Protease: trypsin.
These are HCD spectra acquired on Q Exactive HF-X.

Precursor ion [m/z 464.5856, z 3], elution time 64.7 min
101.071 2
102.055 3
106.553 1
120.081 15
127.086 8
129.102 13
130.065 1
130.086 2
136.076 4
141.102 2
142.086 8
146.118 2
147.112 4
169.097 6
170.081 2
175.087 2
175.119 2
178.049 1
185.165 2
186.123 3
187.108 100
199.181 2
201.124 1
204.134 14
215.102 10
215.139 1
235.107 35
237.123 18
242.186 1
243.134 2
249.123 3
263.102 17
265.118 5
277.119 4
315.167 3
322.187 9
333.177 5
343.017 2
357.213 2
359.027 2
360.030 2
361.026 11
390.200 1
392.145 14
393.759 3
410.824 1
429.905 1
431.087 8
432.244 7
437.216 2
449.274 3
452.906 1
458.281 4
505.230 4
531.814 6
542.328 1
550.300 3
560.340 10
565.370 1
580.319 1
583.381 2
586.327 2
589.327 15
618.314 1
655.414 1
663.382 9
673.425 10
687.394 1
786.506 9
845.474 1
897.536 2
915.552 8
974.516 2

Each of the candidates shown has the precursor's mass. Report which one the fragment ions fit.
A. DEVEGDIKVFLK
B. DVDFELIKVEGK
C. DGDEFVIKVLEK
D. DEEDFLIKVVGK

B, that is, DVDFELIKVEGK. Totals of matched b and y ions: 2 for A, 13 for B, 1 for C and 2 for D.

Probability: 0.99
Explained peaks: 187.108 [a2], 235.107 [internal DF-28], 263.102 [internal DF], 589.327 [y10^2], 120.081 [imm(F)], 392.145 [internal DFE], 204.134 [y2], 129.102 [y1-18], 560.340 [y5], 673.425 [y6], 215.102 [b2], 786.506 [y7], 915.552 [y8], 432.244 [y4], 531.814 [y9^2], 333.177 [y3], 505.230 [internal DFEL], 458.281 [y8^2], 147.112 [y1], 277.119 [internal FE], 315.167 [y3-18], 249.123 [internal FE-28], 393.759 [y7^2], 449.274 [y8-18^2], 186.123 [y2-18], 102.055 [imm(E)], 130.086 [y1-17], 243.134 [internal EL], 897.536 [y8-18], 357.213 [internal KVE], 242.186 [internal IK], 215.139 [internal EL-28], 390.200 [internal FEL], 580.319 [y10-18^2], 655.414 [y6-18], 542.328 [y5-18]